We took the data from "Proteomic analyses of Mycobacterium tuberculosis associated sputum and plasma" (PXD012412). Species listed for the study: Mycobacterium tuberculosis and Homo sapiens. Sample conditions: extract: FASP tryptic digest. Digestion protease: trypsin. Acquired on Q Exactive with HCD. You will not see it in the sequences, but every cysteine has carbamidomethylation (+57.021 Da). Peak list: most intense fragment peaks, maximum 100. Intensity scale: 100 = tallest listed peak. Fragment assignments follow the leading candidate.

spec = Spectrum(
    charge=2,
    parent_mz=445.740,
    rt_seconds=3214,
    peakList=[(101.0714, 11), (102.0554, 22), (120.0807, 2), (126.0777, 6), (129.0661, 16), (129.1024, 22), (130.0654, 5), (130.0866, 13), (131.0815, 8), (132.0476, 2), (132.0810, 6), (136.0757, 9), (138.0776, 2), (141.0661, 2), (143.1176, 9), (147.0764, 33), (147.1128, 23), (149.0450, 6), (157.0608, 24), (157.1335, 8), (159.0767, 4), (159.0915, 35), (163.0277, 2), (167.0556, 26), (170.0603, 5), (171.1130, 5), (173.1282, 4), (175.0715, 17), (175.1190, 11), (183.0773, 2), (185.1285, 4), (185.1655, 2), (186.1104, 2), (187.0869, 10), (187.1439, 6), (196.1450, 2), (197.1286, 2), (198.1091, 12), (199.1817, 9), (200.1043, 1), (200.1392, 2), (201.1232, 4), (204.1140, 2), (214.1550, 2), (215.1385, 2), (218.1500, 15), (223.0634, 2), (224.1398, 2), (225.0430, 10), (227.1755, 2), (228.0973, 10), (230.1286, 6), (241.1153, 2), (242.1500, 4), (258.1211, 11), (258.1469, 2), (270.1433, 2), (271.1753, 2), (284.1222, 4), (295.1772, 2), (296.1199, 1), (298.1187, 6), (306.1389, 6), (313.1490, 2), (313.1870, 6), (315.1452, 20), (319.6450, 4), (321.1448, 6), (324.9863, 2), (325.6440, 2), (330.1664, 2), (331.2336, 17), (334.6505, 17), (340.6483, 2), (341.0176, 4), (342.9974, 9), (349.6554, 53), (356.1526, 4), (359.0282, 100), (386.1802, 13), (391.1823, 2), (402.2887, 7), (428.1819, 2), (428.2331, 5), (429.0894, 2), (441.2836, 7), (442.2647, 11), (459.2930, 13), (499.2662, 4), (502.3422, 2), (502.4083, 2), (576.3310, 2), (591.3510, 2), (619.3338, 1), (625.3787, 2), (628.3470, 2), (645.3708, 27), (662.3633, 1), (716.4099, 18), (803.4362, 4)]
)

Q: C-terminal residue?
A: Lysine [K].

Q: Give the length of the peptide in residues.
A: 8 residues in total.

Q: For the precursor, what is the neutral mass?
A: Neutral mass: 889.465 Da; formula: (m/z − 1.00728) × 2.

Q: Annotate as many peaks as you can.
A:
y1 +K 147.1128
y2 +A 218.1500
y3 +L 331.2336
y4 +Q 459.2930
y5 +W 645.3708
y6 +A 716.4099
y7 +S 803.4362
b2 +SS 175.0715
y1-H2O 129.1024
y1-NH3 130.0866
y2-H2O 200.1392
y2-NH3 201.1232
y4-H2O 441.2836
y4-NH3 442.2647
y5-NH3 628.3470
b2-H2O 157.0608
b3-H2O 228.0973
a2 147.0764
int(QLA) 313.1870
int(AWQ) 386.1802
int(AWQL) 499.2662
imm(Q) 101.0714
imm(W) 159.0915

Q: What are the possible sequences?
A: SSAWQLAK (high)